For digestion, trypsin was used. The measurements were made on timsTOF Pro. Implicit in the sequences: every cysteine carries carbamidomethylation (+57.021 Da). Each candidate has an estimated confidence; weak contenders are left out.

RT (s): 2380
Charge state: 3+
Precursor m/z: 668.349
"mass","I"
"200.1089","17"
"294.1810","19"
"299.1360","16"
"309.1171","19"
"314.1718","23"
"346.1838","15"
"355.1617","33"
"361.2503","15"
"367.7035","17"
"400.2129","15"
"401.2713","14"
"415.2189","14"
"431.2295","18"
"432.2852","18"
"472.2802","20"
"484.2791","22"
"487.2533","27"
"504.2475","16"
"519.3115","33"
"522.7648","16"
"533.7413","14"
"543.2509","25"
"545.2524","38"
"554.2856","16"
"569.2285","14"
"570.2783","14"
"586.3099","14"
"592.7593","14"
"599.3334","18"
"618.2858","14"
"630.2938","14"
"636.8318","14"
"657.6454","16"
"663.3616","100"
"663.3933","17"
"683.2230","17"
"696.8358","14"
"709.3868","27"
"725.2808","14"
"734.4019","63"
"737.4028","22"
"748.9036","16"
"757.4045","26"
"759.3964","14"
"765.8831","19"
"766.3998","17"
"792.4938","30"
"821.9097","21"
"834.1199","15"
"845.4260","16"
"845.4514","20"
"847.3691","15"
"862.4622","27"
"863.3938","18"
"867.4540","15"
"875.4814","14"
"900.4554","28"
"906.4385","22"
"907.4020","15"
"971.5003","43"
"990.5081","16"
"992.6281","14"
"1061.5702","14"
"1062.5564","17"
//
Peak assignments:
361.2503	y3
663.3616	y7
734.4019	y8
367.7035	y8++
862.4622	y9
990.5081	y10
1061.5702	y11
759.3964	y15++
599.3334	b6
845.4260	y9-NH3
487.2533	y10-NH3++
522.7648	y11-NH3++
586.3099	y12-H2O++
355.1617	b4-H2O
709.3868	b7-H2O
314.1718	int AEL
First choice: TAAELLQSQAQQAGGSTTLK
Confidence: high, 90%
PTMs: none | Theoretical neutral mass: 2002.0331 Da | Intensity explained: 33% | Bonds covered: 8 of 19 | Observed mass: 2002.025 Da